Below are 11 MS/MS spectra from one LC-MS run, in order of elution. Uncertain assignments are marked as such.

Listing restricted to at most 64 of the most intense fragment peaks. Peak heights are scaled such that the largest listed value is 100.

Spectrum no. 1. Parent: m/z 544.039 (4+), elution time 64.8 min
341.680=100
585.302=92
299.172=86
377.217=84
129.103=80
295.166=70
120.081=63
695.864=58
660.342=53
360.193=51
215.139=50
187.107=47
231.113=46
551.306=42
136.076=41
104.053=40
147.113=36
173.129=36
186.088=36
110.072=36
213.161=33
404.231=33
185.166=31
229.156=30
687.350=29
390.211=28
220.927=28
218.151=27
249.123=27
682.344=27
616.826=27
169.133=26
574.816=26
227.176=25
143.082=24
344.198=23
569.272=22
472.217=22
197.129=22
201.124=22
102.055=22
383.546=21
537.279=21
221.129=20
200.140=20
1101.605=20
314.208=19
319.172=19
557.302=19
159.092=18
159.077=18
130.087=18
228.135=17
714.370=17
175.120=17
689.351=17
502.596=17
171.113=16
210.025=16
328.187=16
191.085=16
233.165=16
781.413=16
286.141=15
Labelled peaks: 147.113 [y1]; 218.151 [y2]; 404.231 [y3]; 1101.605 [y10]; 551.306 [y10++]; 616.826 [y11++]; 660.342 [y12++]; 695.864 [y13++]; 171.113 [b2]; 585.302 [b5]; 682.344 [b6]; 341.680 [b6++]; 781.413 [b7]; 129.103 [y1-H2O]; 130.087 [y1-NH3]; 200.140 [y2-H2O]; 201.124 [y2-NH3]; 687.350 [y13-NH3++]; 557.302 [a5]; 472.217 [internal GREE]; 102.055 [imm E]; 104.053 [imm M]; 159.092 [imm W]
Candidates, best first:
1. IGREEPVASMDNGGKIIWAK with an M+2 precursor [confident]
Formula: C95H155N27O29S; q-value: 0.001; Observed mass: 2172.127 Da (M+2 peak)

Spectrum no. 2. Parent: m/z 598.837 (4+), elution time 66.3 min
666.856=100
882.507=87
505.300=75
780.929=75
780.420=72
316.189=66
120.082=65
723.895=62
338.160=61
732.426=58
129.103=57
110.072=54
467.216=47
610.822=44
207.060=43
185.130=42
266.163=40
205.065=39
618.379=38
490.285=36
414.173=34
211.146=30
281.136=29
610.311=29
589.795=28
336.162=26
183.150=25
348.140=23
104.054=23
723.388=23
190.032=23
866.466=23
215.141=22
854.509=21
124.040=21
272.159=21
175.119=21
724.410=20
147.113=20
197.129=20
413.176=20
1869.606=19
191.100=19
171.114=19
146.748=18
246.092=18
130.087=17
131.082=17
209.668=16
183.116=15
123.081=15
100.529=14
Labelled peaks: 147.113 [y1]; 505.300 [y5]; 618.379 [y6]; 732.426 [y7]; 266.163 [b2]; 610.311 [b11++]; 666.856 [b12++]; 723.388 [b13++]; 780.420 [b14++]; 129.103 [y1-H2O]; 130.087 [y1-NH3]; 272.159 [internal IGT]; 110.072 [imm H]; 723.895 [b13++ isotope]; 780.929 [b14++ isotope]
Candidates, best first:
1. HKLSENADRPAILNVNIGTTVK with an M+2 precursor [fairly confident]
Formula: C103H176N32O33; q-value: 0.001; Protein's organism: Marchantia polymorpha; Observed mass: 2391.319 Da (M+2 peak)

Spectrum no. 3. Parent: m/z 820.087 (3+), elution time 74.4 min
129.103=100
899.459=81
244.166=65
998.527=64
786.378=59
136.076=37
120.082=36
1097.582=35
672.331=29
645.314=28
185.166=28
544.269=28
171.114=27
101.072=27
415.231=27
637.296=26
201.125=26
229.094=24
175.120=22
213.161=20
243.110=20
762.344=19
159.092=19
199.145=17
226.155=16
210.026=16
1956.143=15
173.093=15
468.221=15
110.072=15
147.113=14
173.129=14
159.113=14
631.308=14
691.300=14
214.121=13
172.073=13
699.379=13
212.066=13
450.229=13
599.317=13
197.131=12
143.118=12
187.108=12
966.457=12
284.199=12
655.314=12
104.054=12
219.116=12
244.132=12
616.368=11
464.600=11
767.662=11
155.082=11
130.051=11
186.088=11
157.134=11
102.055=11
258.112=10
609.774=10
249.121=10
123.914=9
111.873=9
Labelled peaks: 147.113 [y1]; 244.166 [y2]; 415.231 [y4]; 544.269 [y5]; 672.331 [y6]; 786.378 [y7]; 899.459 [y8]; 450.229 [y8++]; 998.527 [y9]; 1097.582 [y10]; 229.094 [b2]; 599.317 [b6]; 645.314 [b12++]; 129.103 [y1-H2O]; 226.155 [y2-H2O]; 655.314 [y6-NH3]; 212.066 [b2-NH3]; 468.221 [b5-H2O]; 143.118 [internal AV-CO]; 171.114 [internal AV]; 172.073 [internal NG]; 173.129 [internal SI-CO]; 185.166 [internal VI-CO]; 186.088 [internal NA]; 199.145 [internal VV]; 201.125 [internal SI]; 213.161 [internal VI]; 243.110 [internal NQ]; 101.072 [imm Q]; 102.055 [imm E]; 120.082 [imm F]
Candidates, best first:
1. NNGSIIKFDDNAAVVINQEGNPK with an M+1 precursor [confident]
Formula: C105H169N31O37; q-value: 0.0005; Protein's organism: Marchantia polymorpha; Observed mass: 2457.239 Da (M+1 peak)

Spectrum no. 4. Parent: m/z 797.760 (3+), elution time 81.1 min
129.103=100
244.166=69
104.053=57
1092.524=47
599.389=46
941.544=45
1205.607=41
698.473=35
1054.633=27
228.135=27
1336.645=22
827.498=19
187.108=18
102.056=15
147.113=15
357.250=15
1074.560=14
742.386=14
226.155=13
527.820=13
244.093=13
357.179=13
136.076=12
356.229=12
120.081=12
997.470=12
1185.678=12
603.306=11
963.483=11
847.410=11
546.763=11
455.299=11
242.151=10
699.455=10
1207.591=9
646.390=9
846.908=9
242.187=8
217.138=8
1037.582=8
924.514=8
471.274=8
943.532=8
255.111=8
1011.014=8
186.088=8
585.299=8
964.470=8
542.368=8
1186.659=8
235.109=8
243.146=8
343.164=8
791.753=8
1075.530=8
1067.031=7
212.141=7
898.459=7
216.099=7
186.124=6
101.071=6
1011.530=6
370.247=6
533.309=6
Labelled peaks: 147.113 [y1]; 244.166 [y2]; 357.250 [y3]; 542.368 [y5]; 599.389 [y6]; 827.498 [y8]; 941.544 [y9]; 471.274 [y9++]; 1054.633 [y10]; 527.820 [y10++]; 1185.678 [y11]; 1011.014 [y18++]; 242.187 [b2]; 370.247 [b3]; 533.309 [b4]; 646.390 [b5]; 963.483 [b8]; 1092.524 [b9]; 546.763 [b9++]; 1205.607 [b10]; 603.306 [b10++]; 1336.645 [b11]; 846.908 [b14++]; 129.103 [y1-H2O]; 226.155 [y2-H2O]; 924.514 [y9-NH3]; 791.753 [p-NH3+++]; 186.124 [internal GK]; 216.099 [internal NE-CO]; 228.135 [internal LN]; 242.151 [internal LQ]; 243.146 [internal GGK]; 244.093 [internal NE]; 343.164 [internal NEV]; 356.229 [internal GGKL]; 357.179 [internal LNE]; 101.071 [imm Q]; 102.056 [imm E]; 104.053 [imm M]; 136.076 [imm Y]; 847.410 [b14++ isotope]
Candidates, best first:
1. KLQYLDSDELMLNEVGGKLPK with an M+1 precursor [confident]
Formula: C106H176N26O34S; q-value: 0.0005; Observed mass: 2390.258 Da (M+1 peak)

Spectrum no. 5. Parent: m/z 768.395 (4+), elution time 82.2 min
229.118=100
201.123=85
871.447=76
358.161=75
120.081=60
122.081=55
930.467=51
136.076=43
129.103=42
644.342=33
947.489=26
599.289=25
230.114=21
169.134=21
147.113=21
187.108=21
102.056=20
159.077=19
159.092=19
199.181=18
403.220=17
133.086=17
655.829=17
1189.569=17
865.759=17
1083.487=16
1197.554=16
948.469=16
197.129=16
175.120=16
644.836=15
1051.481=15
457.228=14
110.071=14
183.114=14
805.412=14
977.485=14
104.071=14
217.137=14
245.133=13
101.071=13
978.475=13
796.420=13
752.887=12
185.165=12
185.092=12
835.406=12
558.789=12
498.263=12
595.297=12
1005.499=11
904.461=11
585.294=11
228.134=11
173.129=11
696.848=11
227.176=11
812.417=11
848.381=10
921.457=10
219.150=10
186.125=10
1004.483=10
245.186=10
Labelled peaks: 147.113 [y1]; 1004.483 [y8]; 1189.569 [y10]; 595.297 [y10++]; 871.447 [y23+++]; 904.461 [y24+++]; 947.489 [y25+++]; 229.118 [b2]; 358.161 [b3]; 457.228 [b4]; 129.103 [y1-H2O]; 201.123 [a2]; 102.056 [imm E]
Candidates, best first:
1. VEEVPEGRIEIEASDILNANSEEELRK with an M+2 precursor [tentative]
Observed mass: 3069.551 Da (M+2 peak)

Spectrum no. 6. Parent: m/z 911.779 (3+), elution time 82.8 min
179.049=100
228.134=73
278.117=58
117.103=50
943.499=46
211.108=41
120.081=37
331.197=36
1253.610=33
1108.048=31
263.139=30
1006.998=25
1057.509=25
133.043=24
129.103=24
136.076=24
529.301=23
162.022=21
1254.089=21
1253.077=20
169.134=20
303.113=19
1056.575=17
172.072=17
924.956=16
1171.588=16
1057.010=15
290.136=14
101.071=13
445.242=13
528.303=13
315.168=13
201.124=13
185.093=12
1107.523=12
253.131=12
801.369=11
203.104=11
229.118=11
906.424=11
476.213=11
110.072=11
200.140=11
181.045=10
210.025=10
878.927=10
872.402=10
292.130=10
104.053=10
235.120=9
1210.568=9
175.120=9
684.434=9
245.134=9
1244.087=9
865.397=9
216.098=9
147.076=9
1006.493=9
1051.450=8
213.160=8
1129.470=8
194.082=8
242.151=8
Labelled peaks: 331.197 [y3]; 445.242 [y4]; 943.499 [y8]; 1056.575 [y9]; 1171.588 [y10]; 924.956 [y17++]; 1006.493 [y18++]; 1057.010 [y19++]; 1107.523 [y20++]; 1253.077 [y23++]; 228.134 [b2]; 315.168 [b3]; 129.103 [y1-H2O]; 1244.087 [y23-H2O++]; 211.108 [b2-NH3]; 200.140 [a2]; 292.130 [internal SGF]; 101.071 [imm Q]; 120.081 [imm F]; 136.076 [imm Y]; 1006.998 [y18++ isotope]; 1057.509 [y19++ isotope]
Candidates, best first:
1. VQSGFTTYSGEGFTVDLPSKWNPSK with an M+1 precursor [fairly confident]
Formula: C124H182N30O40; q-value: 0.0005; Observed mass: 2732.315 Da (M+1 peak)

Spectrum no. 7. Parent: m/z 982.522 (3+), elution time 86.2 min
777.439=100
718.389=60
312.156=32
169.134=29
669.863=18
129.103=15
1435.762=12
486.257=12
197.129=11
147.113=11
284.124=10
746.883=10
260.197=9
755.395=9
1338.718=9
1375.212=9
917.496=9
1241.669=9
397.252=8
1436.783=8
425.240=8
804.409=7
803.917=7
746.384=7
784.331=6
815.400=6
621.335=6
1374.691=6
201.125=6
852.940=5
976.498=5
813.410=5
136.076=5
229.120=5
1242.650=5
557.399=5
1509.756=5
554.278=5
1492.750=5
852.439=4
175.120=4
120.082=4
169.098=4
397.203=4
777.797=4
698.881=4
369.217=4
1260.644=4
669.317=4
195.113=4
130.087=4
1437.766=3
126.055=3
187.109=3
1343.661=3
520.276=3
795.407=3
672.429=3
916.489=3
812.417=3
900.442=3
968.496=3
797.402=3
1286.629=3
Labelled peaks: 147.113 [y1]; 260.197 [y2]; 557.399 [y5]; 672.429 [y6]; 916.489 [y8]; 1241.669 [y11]; 621.335 [y11++]; 1338.718 [y12]; 669.863 [y12++]; 1435.762 [y13]; 718.389 [y13++]; 1260.644 [y22++]; 1374.691 [y24++]; 197.129 [b2]; 312.156 [b3]; 425.240 [b4]; 554.278 [b5]; 669.317 [b6]; 784.331 [b7]; 1509.756 [b13]; 755.395 [b13++]; 803.917 [b14++]; 852.439 [b15++]; 1286.629 [b23++]; 129.103 [y1-H2O]; 130.087 [y1-NH3]; 1492.750 [b13-NH3]; 746.384 [b13-H2O++]; 746.883 [b13-NH3++]; 795.407 [b14-NH3++]; 169.134 [a2]; 976.498 [p-NH3+++]; 195.113 [internal PP]; 201.125 [internal DI-CO]; 229.120 [internal DI]; 520.276 [internal PPPLD]; 852.940 [b15++ isotope]; 917.496 [y8 isotope]
Candidates, best first:
1. PVDIEDDLLKEKNPPPLDEDDIALLK with an M+1 precursor [confident]
Formula: C131H214N30O46; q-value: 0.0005; Protein's organism: Marchantia polymorpha; Observed mass: 2944.544 Da (M+1 peak)

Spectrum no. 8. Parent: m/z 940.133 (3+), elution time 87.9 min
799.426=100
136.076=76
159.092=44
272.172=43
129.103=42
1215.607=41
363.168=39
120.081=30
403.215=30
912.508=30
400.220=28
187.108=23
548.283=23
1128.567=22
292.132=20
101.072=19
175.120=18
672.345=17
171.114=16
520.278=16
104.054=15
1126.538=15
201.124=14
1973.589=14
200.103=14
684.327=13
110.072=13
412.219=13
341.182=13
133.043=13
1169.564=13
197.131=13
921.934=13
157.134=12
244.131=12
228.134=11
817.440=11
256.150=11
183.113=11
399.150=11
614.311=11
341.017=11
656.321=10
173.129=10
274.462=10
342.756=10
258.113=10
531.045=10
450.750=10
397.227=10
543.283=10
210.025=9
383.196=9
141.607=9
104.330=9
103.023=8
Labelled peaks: 175.120 [y1]; 272.172 [y2]; 403.215 [y3]; 799.426 [y6]; 400.220 [y6++]; 912.508 [y7]; 1128.567 [y9]; 1215.607 [y10]; 672.345 [y11++]; 292.132 [b3]; 363.168 [b4]; 101.072 [a2]; 244.131 [internal KD]; 397.227 [internal LPW]; 104.054 [imm M]; 136.076 [imm Y]; 159.092 [imm W]
Candidates, best first:
1. GAYAIKDGAEGPTGWQSSELPWLMPR with an M+1 precursor [fairly confident]
Formula: C127H189N33O38S; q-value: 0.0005; Observed mass: 2817.377 Da (M+1 peak)

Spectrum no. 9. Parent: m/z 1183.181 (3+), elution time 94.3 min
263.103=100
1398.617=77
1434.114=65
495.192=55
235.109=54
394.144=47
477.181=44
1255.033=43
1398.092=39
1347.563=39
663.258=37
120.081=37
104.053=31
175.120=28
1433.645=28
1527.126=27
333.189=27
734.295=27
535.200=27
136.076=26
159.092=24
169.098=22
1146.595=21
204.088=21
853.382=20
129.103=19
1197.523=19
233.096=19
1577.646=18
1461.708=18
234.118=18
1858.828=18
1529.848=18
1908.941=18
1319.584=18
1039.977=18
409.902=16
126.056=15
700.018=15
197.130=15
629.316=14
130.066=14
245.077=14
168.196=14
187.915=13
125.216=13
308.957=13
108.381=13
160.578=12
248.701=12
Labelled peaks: 175.120 [y1]; 333.189 [y3]; 1146.595 [y10]; 1461.708 [y13]; 853.382 [y15++]; 1347.563 [y24++]; 1398.092 [y25++]; 1433.645 [y26++]; 263.103 [b2]; 394.144 [b3]; 495.192 [b4]; 477.181 [b4-H2O]; 663.258 [b5-H2O]; 734.295 [b6-H2O]; 235.109 [a2]; 233.096 [internal MT]; 245.077 [internal ED]; 104.053 [imm M]; 120.081 [imm F]; 159.092 [imm W]
Candidates, best first:
1. DFMTWATGEDADESVWEDAEDSLEEQKVASR with an M+1 precursor [leaning]
2. DFMTWATGEDADESVWEDAEDSLEEQ[Deamidated]KVASR [doubtful]
Protein's organism: Marchantia polymorpha; Observed mass: 3546.521 Da (M+1 peak)

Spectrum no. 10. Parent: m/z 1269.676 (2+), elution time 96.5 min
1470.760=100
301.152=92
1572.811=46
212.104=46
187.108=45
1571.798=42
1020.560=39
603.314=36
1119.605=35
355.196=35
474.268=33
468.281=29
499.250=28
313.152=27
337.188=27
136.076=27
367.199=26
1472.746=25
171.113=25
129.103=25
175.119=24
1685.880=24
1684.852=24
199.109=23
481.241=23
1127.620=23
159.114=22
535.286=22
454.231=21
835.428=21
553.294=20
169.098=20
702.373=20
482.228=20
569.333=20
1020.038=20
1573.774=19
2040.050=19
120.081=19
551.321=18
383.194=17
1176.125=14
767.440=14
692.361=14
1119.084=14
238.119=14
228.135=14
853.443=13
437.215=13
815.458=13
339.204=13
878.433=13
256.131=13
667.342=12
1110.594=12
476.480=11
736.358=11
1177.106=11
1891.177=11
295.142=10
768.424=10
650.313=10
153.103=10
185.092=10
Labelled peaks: 175.119 [y1]; 474.268 [y4]; 603.314 [y5]; 702.373 [y6]; 815.458 [y7]; 1127.620 [y10]; 1470.760 [y13]; 1571.798 [y14]; 1020.038 [y19++]; 1119.084 [y21++]; 1176.125 [y22++]; 187.108 [b2]; 301.152 [b3]; 499.250 [b5]; 667.342 [b7]; 853.443 [b9]; 1110.594 [y10-NH3]; 169.098 [b2-H2O]; 481.241 [b5-H2O]; 482.228 [b5-NH3]; 650.313 [b7-NH3]; 736.358 [b8-H2O]; 835.428 [b9-H2O]; 159.114 [a2]; 171.113 [internal GL]; 199.109 [internal PT]; 212.104 [internal NP]; 238.119 [internal PAS-H2O]; 256.131 [internal PAS]; 295.142 [internal NPT-H2O]; 313.152 [internal NPT]; 355.196 [internal PASV]; 367.199 [internal PTPA]; 454.231 [internal PTPAS]; 468.281 [internal PASVI]; 553.294 [internal PTPASV]; 569.333 [internal PASVIT]; 1572.811 [y14 isotope]
Candidates, best first:
1. SVNPTPASVITPMDAQILVEGLER with an M+1 precursor [confident]
Formula: C110H185N29O37S; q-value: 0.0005; Protein's organism: Marchantia polymorpha; Observed mass: 2537.337 Da (M+1 peak)

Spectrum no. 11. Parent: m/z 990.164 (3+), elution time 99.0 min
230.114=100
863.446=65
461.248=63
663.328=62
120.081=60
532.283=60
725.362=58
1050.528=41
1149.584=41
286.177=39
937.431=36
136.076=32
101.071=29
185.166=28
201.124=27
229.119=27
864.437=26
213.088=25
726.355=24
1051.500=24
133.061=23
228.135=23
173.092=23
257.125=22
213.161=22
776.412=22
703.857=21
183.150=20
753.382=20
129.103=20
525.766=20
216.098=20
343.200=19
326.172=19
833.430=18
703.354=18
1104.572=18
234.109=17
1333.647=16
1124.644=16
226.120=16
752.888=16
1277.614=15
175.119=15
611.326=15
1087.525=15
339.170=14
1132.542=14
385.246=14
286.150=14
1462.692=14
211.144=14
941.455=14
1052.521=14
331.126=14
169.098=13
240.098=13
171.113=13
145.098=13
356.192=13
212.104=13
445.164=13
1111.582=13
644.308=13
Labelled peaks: 175.119 [y1]; 461.248 [y5]; 532.283 [y6]; 663.328 [y7]; 776.412 [y8]; 863.446 [y9]; 1104.572 [y11]; 1333.647 [y13]; 1462.692 [y14]; 286.150 [b2]; 611.326 [b5]; 725.362 [b6]; 937.431 [b8]; 1050.528 [b9]; 525.766 [b9++]; 1149.584 [b10]; 703.354 [b12++]; 752.888 [b13++]; 1052.521 [b18++]; 1132.542 [b10-NH3]; 1087.525 [b19-NH3++]; 212.104 [internal GTA-H2O]; 216.098 [internal GGT]; 230.114 [internal GTA]; 326.172 [internal PDL]; 356.192 [internal VQQ]; 101.071 [imm Q]; 703.857 [b12++ isotope]
Candidates, best first:
1. REPDLNPDLVQQVENDLQSIMAGGTAR with an M+2 precursor [confident]
Formula: C123H204N38O45S; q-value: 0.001; Protein's organism: Marchantia polymorpha; Observed mass: 2967.470 Da (M+2 peak)

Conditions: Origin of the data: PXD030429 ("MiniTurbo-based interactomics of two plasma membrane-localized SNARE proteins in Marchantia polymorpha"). Sample: Marchantia polymorpha. Peptides were generated by digestion with trypsin. Note that the data were acquired on Q Exactive with HCD fragmentation.